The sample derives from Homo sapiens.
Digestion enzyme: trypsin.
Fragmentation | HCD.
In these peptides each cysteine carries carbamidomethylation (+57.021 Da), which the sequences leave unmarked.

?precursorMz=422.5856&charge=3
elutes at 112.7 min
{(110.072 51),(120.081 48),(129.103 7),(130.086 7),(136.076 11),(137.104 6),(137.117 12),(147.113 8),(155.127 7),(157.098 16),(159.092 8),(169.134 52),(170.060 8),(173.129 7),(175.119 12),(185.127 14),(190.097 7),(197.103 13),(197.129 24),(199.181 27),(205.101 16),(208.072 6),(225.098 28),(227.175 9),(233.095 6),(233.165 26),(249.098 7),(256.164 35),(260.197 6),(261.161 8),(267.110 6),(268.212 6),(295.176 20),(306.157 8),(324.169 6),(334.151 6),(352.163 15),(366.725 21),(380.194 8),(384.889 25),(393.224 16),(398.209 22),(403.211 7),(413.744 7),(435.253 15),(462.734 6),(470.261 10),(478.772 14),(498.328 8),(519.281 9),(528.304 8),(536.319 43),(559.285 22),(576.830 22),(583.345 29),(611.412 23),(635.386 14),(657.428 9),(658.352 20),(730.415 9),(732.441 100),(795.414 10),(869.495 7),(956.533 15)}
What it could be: {"IPVSHPVLTFR": "99%"}
Precursor error: +4.6 ppm
Cleavages seen: 8 of 10
Protein match: Fc receptor-like protein 3 (FCRL3, Q96P31)
Residues: 378-388
Protein's organism: Homo sapiens
Observed mass: 1264.735 Da
What each peak is:
{(110.072 51) "immonium H",(120.081 48) "immonium F",(129.103 7) "unknown",(130.086 7) "unknown",(136.076 11) "unknown",(137.104 6) "unknown",(137.117 12) "unknown",(147.113 8) "unknown",(155.127 7) "unknown",(157.098 16) "unknown",(159.092 8) "unknown",(169.134 52) "unknown",(170.060 8) "unknown",(173.129 7) "unknown",(175.119 12) "y1",(185.127 14) "unknown",(190.097 7) "unknown",(197.103 13) "unknown",(197.129 24) "unknown",(199.181 27) "unknown",(205.101 16) "unknown",(208.072 6) "unknown",(225.098 28) "unknown",(227.175 9) "unknown",(233.095 6) "unknown",(233.165 26) "unknown",(249.098 7) "unknown",(256.164 35) "unknown",(260.197 6) "unknown",(261.161 8) "unknown",(267.110 6) "unknown",(268.212 6) "unknown",(295.176 20) "unknown",(306.157 8) "int(VSH-H2O)",(324.169 6) "int(VSH)",(334.151 6) "unknown",(352.163 15) "unknown",(366.725 21) "y6 2+",(380.194 8) "unknown",(384.889 25) "y10 3+",(393.224 16) "unknown",(398.209 22) "unknown",(403.211 7) "unknown",(413.744 7) "unknown",(435.253 15) "y7 2+",(462.734 6) "unknown",(470.261 10) "y8-NH3 2+",(478.772 14) "y8 2+",(498.328 8) "unknown",(519.281 9) "unknown",(528.304 8) "y9 2+",(536.319 43) "y4",(559.285 22) "unknown",(576.830 22) "y10 2+",(583.345 29) "unknown",(611.412 23) "unknown",(635.386 14) "y5",(657.428 9) "unknown",(658.352 20) "unknown",(730.415 9) "unknown",(732.441 100) "y6",(795.414 10) "unknown",(869.495 7) "y7",(956.533 15) "y8"}